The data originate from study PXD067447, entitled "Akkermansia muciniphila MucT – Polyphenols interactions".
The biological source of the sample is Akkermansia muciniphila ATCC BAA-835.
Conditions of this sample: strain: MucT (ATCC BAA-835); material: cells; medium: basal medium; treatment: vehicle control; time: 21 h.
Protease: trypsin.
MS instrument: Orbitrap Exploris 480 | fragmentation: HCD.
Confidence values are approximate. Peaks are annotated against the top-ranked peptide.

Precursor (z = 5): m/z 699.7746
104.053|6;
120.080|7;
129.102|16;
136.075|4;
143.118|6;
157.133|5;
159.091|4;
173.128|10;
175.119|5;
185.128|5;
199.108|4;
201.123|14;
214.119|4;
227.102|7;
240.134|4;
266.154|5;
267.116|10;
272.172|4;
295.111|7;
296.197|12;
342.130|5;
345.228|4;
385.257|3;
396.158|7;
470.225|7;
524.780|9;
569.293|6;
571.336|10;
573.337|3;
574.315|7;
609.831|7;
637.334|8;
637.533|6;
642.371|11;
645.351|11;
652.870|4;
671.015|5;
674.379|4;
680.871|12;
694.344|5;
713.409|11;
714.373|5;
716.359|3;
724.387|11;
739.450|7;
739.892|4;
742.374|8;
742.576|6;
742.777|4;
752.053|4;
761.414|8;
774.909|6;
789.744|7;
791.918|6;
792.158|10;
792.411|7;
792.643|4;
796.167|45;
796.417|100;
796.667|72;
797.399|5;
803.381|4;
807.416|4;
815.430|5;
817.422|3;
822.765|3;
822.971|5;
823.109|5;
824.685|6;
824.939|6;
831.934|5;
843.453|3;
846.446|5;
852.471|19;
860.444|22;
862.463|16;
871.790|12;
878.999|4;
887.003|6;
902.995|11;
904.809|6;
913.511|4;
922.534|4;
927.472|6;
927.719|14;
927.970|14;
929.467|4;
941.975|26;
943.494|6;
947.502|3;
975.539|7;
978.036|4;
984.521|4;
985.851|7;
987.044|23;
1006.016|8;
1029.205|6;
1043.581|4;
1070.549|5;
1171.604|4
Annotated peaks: 120.080 immonium F, 136.075 immonium Y, 173.128 a2, 175.119 y1, 201.123 b2, 214.119 int. AAA, 266.154 y4++, 296.197 b3-H2O, 342.130 int. PED, 470.225 int. PEDK, 524.780 y9++, 569.293 int. PEDKV, 574.315 y10++, 609.831 y11++, 645.351 y12++, 671.015 y19+++, 680.871 y13++, 716.359 int. PEDKVF, 724.387 y14++, 774.909 y15++, 789.744 y22+++, 822.765 y23+++, 831.934 y16++, 860.444 y17++, 871.790 y24+++, 904.809 y25+++, 941.975 y18++, 947.502 y26+++, 985.851 y27+++, 1006.016 y19++, 1070.549 y20++
Leading candidate: LSIPEDKVFVNIEKYGNTSAAAVAIAFDEARR
Match confidence: secure, 99%
Modified residues: none
Calculated monoisotopic mass: 3493.8205 Da
Error: +4.6 ppm
Matched intensity: 28%
Source protein: Beta-ketoacyl-[acyl-carrier-protein] synthase III (fabH, B2UPJ0)
Organism: Akkermansia muciniphila
Precursor neutral mass: 3493.837 Da
Order not shown by the fragments: L1-S2, I3-E5, N11-I12, A24-D28, E29-R31
Likely also present: MYTPEFKNILTSTLDGLR, 3+, precursor 700.37. Ions: 295.111 b2, 396.158 b3, 573.337 y5, 674.379 y6, 761.414 y7, 862.463 y8